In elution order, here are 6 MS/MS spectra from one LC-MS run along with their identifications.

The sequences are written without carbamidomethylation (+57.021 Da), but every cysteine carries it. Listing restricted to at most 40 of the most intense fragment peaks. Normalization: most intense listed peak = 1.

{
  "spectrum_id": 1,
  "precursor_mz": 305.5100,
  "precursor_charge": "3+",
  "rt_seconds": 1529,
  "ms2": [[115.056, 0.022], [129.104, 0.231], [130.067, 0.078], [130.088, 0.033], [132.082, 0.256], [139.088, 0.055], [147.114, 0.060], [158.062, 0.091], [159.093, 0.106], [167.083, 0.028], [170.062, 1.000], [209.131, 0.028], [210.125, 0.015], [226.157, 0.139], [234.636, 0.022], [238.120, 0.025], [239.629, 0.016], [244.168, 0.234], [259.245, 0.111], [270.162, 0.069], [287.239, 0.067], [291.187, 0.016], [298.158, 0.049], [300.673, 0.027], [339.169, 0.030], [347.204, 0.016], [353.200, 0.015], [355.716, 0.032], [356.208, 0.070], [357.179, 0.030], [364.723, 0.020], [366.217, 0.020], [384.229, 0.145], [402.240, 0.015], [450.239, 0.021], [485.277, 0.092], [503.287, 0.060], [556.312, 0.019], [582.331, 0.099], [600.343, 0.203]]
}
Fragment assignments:
* 129.10 = y1-H2O
* 130.09 = y1-NH3
* 147.11 = y1
* 159.09 = Imm-W
* 226.16 = y2-H2O
* 244.17 = y2
* 298.16 = b2-NH3
* 300.67 = y6^2
* 355.72 = y7-H2O^2
* 356.21 = y7-NH3^2
* 357.18 = int. PTGT
* 364.72 = y7^2
* 384.23 = y4-H2O
* 402.24 = y4
* 485.28 = y5-H2O
* 503.29 = y5
* 582.33 = y6-H2O
* 600.34 = y6
Potential peptides:
  WKPTGTPK (99%)
Theoretical neutral mass: 913.5022 Da | Matched intensity: 45%

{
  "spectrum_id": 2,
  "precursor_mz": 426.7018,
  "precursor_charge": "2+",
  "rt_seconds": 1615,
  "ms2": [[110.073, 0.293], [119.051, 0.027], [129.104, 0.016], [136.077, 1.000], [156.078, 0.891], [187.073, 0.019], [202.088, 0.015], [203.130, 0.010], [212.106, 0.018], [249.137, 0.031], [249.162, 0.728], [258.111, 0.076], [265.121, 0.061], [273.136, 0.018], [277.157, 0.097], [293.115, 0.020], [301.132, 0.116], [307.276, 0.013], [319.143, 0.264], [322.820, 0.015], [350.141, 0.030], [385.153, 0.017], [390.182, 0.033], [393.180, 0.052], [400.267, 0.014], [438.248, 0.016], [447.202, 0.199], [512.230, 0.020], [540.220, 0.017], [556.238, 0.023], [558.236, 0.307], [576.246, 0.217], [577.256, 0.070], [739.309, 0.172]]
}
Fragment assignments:
* 110.07 = Imm-H
* 136.08 = Imm-Y
* 156.08 = y1
* 187.07 = int. EG
* 249.16 = a2
* 258.11 = int. EGA
* 265.12 = int. YE-CO
* 277.16 = b2
* 293.12 = int. YE
* 301.13 = y2-H2O
* 319.14 = y2
* 350.14 = int. YEG
* 390.18 = y3
* 447.20 = y4
* 558.24 = y5-H2O
* 576.25 = y5
* 739.31 = y6
Potential peptides:
  IYEGAYH (99%)
Theoretical neutral mass: 851.3814 Da | Matched intensity: 92%

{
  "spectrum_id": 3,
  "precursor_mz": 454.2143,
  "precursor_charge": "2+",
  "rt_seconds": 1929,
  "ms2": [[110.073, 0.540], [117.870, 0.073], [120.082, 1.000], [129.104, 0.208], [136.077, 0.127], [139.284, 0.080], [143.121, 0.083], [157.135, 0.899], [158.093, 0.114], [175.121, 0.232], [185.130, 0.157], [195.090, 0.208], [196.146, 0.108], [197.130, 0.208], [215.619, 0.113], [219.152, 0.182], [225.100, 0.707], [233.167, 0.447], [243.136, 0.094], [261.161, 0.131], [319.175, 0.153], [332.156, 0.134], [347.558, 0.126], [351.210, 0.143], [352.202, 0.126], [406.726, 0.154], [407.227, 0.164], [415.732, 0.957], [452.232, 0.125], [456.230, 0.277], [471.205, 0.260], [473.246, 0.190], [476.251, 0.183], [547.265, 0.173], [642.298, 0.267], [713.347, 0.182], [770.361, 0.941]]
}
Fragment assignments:
* 110.07 = Imm-H
* 158.09 = y1-NH3
* 175.12 = y1
* 195.09 = b2
* 319.18 = y3
* 456.23 = y4
* 642.30 = y6
* 770.36 = y8
Potential peptides:
  HGAGEHSGR (99%)
Theoretical neutral mass: 906.4056 Da | Matched intensity: 27%

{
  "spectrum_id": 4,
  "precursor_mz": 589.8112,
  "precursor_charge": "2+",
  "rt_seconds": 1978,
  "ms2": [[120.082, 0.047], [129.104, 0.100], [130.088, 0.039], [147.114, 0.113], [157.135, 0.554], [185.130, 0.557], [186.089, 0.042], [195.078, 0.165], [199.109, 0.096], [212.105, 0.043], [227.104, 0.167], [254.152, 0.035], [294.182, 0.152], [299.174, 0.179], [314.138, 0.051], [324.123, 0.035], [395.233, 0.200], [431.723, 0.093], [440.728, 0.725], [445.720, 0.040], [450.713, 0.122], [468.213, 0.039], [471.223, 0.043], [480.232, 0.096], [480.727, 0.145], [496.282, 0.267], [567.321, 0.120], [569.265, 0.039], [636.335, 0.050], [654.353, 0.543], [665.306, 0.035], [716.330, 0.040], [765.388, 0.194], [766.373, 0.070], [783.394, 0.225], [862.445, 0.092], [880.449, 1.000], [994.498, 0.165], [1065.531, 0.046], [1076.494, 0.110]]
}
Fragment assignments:
* 120.08 = Imm-F
* 129.10 = y1-H2O
* 130.09 = y1-NH3
* 147.11 = y1
* 157.14 = a2
* 185.13 = b2
* 186.09 = int. AN
* 199.11 = int. PE-CO
* 212.11 = int. NP
* 227.10 = int. PE
* 294.18 = y2
* 299.17 = b3
* 314.14 = int. PES
* 395.23 = y3
* 431.72 = y8-H2O^2
* 440.73 = y8^2
* 496.28 = y4
* 567.32 = y5
* 636.34 = y6-H2O
* 654.35 = y6
* 765.39 = y7-H2O
* 766.37 = b8-H2O
* 783.39 = y7
* 862.45 = y8-H2O
* 880.45 = y8
* 994.50 = y9
* 1065.53 = y10
Potential peptides:
  LANPESATTFK (99%)
Theoretical neutral mass: 1177.5979 Da | Matched intensity: 86%

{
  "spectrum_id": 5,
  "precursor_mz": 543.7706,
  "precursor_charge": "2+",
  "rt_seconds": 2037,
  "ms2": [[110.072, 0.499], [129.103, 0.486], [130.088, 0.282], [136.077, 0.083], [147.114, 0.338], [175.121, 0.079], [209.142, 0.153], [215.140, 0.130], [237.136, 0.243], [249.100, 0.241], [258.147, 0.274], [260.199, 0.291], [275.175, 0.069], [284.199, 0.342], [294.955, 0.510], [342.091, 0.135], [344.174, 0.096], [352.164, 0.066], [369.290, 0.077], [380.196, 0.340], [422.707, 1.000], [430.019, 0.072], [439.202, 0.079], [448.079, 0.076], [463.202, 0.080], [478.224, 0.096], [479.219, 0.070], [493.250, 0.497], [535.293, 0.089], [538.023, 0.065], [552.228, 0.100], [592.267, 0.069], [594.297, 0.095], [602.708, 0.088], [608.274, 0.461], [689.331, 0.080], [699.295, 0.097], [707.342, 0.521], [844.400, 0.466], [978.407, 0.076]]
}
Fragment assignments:
* 110.07 = Imm-H
* 129.10 = y1-H2O
* 130.09 = y1-NH3
* 147.11 = y1
* 209.14 = int. HV-CO
* 215.14 = a2
* 237.14 = int. HV
* 258.15 = y2-NH3
* 275.18 = y2
* 352.16 = int. HVD
* 380.20 = b3
* 422.71 = y7^2
* 478.22 = y8-H2O^2
* 493.25 = y4
* 594.30 = b5
* 608.27 = y5
* 689.33 = y6-H2O
* 707.34 = y6
* 844.40 = y7
Potential peptides:
  LQ[Deamidated]HVDSMQK (99%)
Theoretical neutral mass: 1085.5175 Da | Matched intensity: 68%

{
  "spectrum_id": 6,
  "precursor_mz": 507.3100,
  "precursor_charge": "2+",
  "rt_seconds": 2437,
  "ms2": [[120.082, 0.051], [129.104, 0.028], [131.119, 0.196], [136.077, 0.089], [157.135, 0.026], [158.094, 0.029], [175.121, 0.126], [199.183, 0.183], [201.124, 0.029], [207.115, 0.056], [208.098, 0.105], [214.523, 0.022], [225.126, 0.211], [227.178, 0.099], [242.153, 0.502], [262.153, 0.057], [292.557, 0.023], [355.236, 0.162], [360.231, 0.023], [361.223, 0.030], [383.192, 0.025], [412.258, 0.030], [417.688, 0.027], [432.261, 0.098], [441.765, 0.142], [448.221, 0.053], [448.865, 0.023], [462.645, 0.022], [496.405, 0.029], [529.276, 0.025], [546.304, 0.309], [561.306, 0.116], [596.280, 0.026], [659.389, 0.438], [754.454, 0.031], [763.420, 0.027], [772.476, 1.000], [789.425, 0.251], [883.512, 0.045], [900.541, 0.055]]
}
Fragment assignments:
* 158.09 = y1-NH3
* 175.12 = y1
* 199.18 = int. LL-CO
* 225.13 = b2-NH3
* 227.18 = int. LL
* 242.15 = b2
* 262.15 = y2
* 355.24 = b3
* 361.22 = y3
* 412.26 = int. LLNA
* 432.26 = y4
* 441.77 = y8-H2O^2
* 529.28 = y5-NH3
* 546.30 = y5
* 659.39 = y6
* 772.48 = y7
* 883.51 = y8-NH3
* 900.54 = y8
Potential peptides:
  IQLLNAVSR (90%)
Theoretical neutral mass: 1012.6029 Da | Matched intensity: 73%

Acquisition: Sample species: Homo sapiens. Tandem mass spectra were obtained by HCD.